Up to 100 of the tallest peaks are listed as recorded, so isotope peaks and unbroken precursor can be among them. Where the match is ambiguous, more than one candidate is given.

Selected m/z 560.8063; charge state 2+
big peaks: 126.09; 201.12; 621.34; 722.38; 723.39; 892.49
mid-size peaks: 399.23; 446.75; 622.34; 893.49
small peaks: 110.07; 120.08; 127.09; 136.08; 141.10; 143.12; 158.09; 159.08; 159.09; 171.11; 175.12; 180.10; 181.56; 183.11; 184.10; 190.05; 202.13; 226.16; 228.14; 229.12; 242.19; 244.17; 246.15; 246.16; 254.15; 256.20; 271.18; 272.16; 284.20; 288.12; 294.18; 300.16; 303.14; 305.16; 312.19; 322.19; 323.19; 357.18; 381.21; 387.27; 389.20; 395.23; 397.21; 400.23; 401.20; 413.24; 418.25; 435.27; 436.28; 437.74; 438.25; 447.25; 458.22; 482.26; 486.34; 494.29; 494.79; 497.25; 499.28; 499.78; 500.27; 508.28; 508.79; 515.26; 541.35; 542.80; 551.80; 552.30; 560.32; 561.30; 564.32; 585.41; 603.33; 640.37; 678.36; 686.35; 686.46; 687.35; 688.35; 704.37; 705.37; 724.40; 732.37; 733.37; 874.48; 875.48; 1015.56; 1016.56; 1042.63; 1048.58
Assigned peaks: y1 +R (175.12); y2 +F (322.19); y3 +I (435.27); y4 +E (564.32); y5 +G (621.34); y6 +T (722.38); y7 +K(+42.01) (892.49); y7(2+) (446.75); b2 +DL (229.12); b3 +K(+42.01) (399.23); b4 +T (500.27); y1-NH3 (158.09); y2-NH3 (305.16); y3-NH3 (418.25); y5-H2O (603.33); y6-H2O (704.37); y7-H2O (874.48); y7-H2O(2+) (437.74); y8-H2O(2+) (494.29); b3-H2O (381.21); b4-H2O (482.26); a2 (201.12); p-H2O(2+) (551.80); TG internal (159.08); K(+42.01)T-CO internal (244.17); K(+42.01)T-H2O internal (254.15); LK(+42.01)-CO internal (256.20); K(+42.01)T internal (272.16); LK(+42.01) internal (284.20); TGE internal (288.12); GEI internal (300.16); TGEI internal (401.20); K(+42.01)TGE internal (458.22); immonium F (120.08); immonium K(ac)-NH3 (126.09); immonium K(ac) (143.12); immonium K(ac)-NH3 isotope (127.09); a2 isotope (202.13); y2 isotope (323.19); b3 isotope (400.23); y3 isotope (436.28); y7-H2O(2+) isotope (438.25); y7(2+) isotope (447.25); y8-H2O(2+) isotope (494.79); p-H2O(2+) isotope (552.30); y5 isotope (622.34); y6 isotope (723.39); y6 2nd isotope (724.40); y7-H2O isotope (875.48); y7 isotope (893.49)
Plausible peptides:
1) DLK(+42.01)TGEIFR (0.99)
Modifications: acetylation on K3 | Calculated monoisotopic mass: 1119.5924 Da | Precursor error: +5.0 ppm | Protein match: Glycine--tRNA ligase 1, mitochondrial (GRS1, P38088) | Species: Saccharomyces cerevisiae | Neutral mass: 1119.598 Da | Residues whose order the peaks leave open: D1-L2

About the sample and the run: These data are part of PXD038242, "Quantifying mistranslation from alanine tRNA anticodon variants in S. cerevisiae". Organism: Saccharomyces cerevisiae. Recorded for this sample: material: cells; medium: medium lacking leucine and uracil. Digest: trypsin. Peptides were fragmented with HCD and the spectra were recorded on Orbitrap Eclipse.